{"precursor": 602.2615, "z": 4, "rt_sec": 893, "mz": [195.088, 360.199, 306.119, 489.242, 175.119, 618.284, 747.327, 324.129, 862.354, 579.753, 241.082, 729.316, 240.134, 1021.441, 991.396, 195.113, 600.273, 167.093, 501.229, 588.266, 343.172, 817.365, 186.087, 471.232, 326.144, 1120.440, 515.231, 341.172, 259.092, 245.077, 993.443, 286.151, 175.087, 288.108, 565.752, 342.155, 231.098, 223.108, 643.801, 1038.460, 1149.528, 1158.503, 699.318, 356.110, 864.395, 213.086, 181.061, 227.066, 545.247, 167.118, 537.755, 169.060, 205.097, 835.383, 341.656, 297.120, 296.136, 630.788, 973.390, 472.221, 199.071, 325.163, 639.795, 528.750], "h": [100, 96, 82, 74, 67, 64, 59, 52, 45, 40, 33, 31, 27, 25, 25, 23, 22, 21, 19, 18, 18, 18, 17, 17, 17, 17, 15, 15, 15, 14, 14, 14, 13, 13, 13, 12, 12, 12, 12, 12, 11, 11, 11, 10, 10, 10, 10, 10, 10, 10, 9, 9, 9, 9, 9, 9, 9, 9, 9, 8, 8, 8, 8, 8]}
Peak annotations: y1 175.119 | y3 360.199 | y4 489.242 | y5 618.284 | y6 747.327 | y7 862.354 | y8 991.396 | y9 1120.440 | b2 195.088 | b3 324.129 | b5++ 341.656 | b8++ 515.231 | b9 1158.503 | b9++ 579.753 | b10++ 643.801 | y2-NH3 286.151 | y3-NH3 343.172 | y4-H2O 471.232 | y5-H2O 600.273 | y6-H2O 729.316 | y8-H2O 973.390 | b3-H2O 306.119 | b11-H2O++ 699.318 | a2 167.093 | a3 296.136 | internal-GQ 186.087 | internal-ED-H2O 227.066 | internal-EE-CO 231.098 | internal-EE-H2O 241.082 | internal-ED 245.077 | internal-EE 259.092 | internal-GEW[+15.9949]R 545.247
Best match: HGEW[+15.9949]RPSYEKEEDEEEGQR
P(correct): 70%
Precursor neutral mass: 2405.017 Da

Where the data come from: For digestion, trypsin was used. MS/MS fragmentation: HCD.